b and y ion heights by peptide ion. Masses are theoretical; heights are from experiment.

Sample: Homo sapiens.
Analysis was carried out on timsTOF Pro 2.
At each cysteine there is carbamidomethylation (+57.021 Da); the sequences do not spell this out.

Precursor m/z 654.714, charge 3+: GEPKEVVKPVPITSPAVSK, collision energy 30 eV
```text
1. pico 899.52 intens. 100 "y9"
2. pico 888.54 intens. 94 "y17 2+"
3. pico 532.31 intens. 90 "b10 2+"
4. pico 548.32 intens. 84 "y11 2+"
5. pico 867.49 intens. 76 "b8"
6. pico 739.40 intens. 56 "b7"
7. pico 802.47 intens. 53 "y8"
8. pico 731.42 intens. 50 "b14 2+"
9. pico 1063.61 intens. 49 "b10"
10. pico 998.59 intens. 34 "y10"
11. pico 1095.64 intens. 22 "y11"
```

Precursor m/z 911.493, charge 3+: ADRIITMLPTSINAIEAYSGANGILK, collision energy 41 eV
```text
1. pico 1195.65 intens. 100 "y23 2+"
2. pico 922.50 intens. 93 "y9"
3. pico 457.76 intens. 80 "b8 2+"
4. pico 909.98 intens. 66 "y18 2+"
5. pico 456.26 intens. 63 "b4"
6. pico 759.44 intens. 47 "y8"
7. pico 914.51 intens. 44 "b8"
8. pico 1312.73 intens. 34 "b12"
9. pico 1112.61 intens. 32 "b10"
10. pico 1122.58 intens. 30 "y11"
11. pico 672.40 intens. 20 "y7"
```

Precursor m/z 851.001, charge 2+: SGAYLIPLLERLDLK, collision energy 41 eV
```text
1. pico 1096.67 intens. 100 "y9"
2. pico 492.25 intens. 73 "b5"
3. pico 605.33 intens. 39 "b6"
4. pico 260.20 intens. 26 "y2"
5. pico 379.16 intens. 24 "b4"
6. pico 1209.76 intens. 10 "y10"
7. pico 1322.84 intens. 8 "y11"
8. pico 815.47 intens. 7 "b8"
9. pico 928.55 intens. 7 "b9"
10. pico 216.10 intens. 7 "b3"
11. pico 644.41 intens. 5 "y5"
12. pico 702.38 intens. 5 "b7"
13. pico 999.62 intens. 4 "y8"
14. pico 488.31 intens. 4 "y4"
15. pico 1485.90 intens. 3 "y12"
16. pico 886.54 intens. 3 "y7"
17. pico 1326.78 intens. 3 "b12"
18. pico 773.45 intens. 3 "y6"
19. pico 375.22 intens. 3 "y3"
20. pico 1057.59 intens. 3 "b10"
21. pico 1554.89 intens. 2 "b14"
22. pico 1213.69 intens. 2 "b11"
23. pico 1441.80 intens. 1 "b13"
24. pico 1556.94 intens. 1 "y13"
```

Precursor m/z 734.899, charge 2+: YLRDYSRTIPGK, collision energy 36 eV
```text
1. pico 204.13 intens. 100 "y2"
2. pico 1036.54 intens. 96 "y9"
3. pico 671.42 intens. 76 "y6"
4. pico 515.32 intens. 74 "y5"
5. pico 921.52 intens. 70 "y8"
6. pico 758.45 intens. 69 "y7"
7. pico 301.19 intens. 43 "y3"
8. pico 954.48 intens. 38 "b7"
9. pico 548.28 intens. 7 "b4"
```

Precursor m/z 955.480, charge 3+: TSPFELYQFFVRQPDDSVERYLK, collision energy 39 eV
```text
1. pico 447.76 intens. 100 "y7 2+"
2. pico 1152.09 intens. 100 "y18 2+"
3. pico 562.25 intens. 89 "b5"
4. pico 1014.02 intens. 86 "y16 2+"
5. pico 1290.15 intens. 78 "y20 2+"
6. pico 260.20 intens. 77 "y2"
7. pico 894.50 intens. 70 "y7"
8. pico 838.40 intens. 69 "b7"
9. pico 949.99 intens. 65 "y15 2+"
10. pico 802.92 intens. 56 "y13 2+"
11. pico 1216.62 intens. 56 "y19 2+"
12. pico 1095.55 intens. 53 "y17 2+"
13. pico 433.21 intens. 49 "b4"
14. pico 1359.66 intens. 36 "b11"
15. pico 1124.56 intens. 34 "y9"
16. pico 1338.68 intens. 10 "y21 2+"
17. pico 1349.67 intens. 10 "y11"
18. pico 966.46 intens. 9 "b8"
```

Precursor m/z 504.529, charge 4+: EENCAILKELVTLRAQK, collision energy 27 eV
```text
1. pico 408.26 intens. 100 "y7 2+"
2. pico 593.37 intens. 78 "y10 2+"
3. pico 1057.64 intens. 56 "y9"
4. pico 815.51 intens. 44 "y7"
5. pico 716.44 intens. 36 "y6"
```

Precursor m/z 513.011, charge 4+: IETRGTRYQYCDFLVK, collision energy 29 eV
```text
1. pico 845.89 intens. 100 "b13 2+"
2. pico 902.43 intens. 61 "b14 2+"
3. pico 775.38 intens. 54 "y12 2+"
4. pico 772.35 intens. 52 "b12 2+"
5. pico 489.26 intens. 51 "b8 2+"
6. pico 553.29 intens. 50 "b9 2+"
7. pico 246.18 intens. 50 "y2"
8. pico 359.27 intens. 43 "y3"
9. pico 903.95 intens. 39 "y14 2+"
10. pico 621.36 intens. 39 "y5"
11. pico 714.84 intens. 35 "b11 2+"
12. pico 746.87 intens. 33 "y11 2+"
13. pico 634.82 intens. 32 "b10 2+"
14. pico 506.33 intens. 28 "y4"
15. pico 944.45 intens. 21 "y7"
16. pico 781.39 intens. 4 "y6"
```